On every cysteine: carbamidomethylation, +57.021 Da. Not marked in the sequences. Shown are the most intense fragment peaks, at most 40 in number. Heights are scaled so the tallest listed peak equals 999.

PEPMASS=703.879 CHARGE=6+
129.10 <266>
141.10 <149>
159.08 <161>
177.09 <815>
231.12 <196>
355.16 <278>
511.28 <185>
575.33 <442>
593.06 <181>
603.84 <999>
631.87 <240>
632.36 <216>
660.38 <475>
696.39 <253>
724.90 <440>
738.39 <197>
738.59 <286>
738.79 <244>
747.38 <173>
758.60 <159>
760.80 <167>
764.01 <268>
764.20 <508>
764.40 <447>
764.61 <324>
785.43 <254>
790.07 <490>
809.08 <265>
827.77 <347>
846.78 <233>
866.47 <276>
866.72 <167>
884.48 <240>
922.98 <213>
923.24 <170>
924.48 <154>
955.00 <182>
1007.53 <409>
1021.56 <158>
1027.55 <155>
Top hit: unassigned
Observed mass: 4217.230 Da

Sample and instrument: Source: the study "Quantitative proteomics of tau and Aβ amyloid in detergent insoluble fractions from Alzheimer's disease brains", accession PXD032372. Sampled organism(s): Homo sapiens. Recorded for this sample: material: frontal cortex; clinical group: Alzheimer's disease. Proteins were digested with Lys-N. Acquisition details: instrument Orbitrap Eclipse, fragmentation HCD.